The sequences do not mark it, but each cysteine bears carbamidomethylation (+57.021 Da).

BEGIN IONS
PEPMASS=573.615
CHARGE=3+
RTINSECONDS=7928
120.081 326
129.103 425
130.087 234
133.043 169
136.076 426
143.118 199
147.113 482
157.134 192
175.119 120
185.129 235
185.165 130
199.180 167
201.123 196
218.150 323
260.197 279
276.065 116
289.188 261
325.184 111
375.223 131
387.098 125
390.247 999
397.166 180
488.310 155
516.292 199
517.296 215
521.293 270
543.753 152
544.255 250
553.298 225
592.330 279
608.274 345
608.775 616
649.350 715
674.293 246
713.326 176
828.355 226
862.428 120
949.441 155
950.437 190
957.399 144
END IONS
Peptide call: [Delta:H(2)C(2)]-LLHMAGIEDCYTAAK (prob. 0.90)
Modifications: an acetaldehyde adduct on the N-terminus
Bonds covered: 11 of 14
Species: Caenorhabditis elegans
Observed mass: 1717.823 Da
Stretches of unproven order: L1-H3, Y11-T12
Ions assigned:
129.103,y1-H2O
130.087,y1-NH3
133.043,immonium C(cam)
136.076,immonium Y
147.113,y1
201.123,y2-NH3
218.150,y2
276.065,int DC
289.188,y3
390.247,b3
397.166,int HMAG
521.293,b4
553.298,y5
592.330,b5
649.350,b6
713.326,y6
828.355,y7
957.399,y8

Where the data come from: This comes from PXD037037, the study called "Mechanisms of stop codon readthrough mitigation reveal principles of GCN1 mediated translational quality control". The study covers Caenorhabditis elegans and Homo sapiens. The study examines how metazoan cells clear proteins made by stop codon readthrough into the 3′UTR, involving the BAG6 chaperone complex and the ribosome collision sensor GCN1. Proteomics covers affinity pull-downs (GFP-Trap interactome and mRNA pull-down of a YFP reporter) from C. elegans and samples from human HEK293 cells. Protease for the digest: trypsin. Acquisition details: instrument Q Exactive HF, fragmentation HCD.